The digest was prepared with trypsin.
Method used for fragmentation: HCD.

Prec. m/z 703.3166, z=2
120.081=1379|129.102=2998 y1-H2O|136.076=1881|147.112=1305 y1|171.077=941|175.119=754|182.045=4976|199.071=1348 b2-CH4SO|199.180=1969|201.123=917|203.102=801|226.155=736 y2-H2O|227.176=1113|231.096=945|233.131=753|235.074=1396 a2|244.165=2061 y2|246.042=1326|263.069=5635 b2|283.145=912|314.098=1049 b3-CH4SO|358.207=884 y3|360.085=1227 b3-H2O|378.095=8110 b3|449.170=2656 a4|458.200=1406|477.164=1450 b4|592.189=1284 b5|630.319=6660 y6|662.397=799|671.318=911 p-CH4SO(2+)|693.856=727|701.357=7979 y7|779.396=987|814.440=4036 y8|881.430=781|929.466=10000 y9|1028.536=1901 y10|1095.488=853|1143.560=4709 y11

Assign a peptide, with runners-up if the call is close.
DM[+15.9949]DVDLAGTNNPK
Estimated confidence: 0.99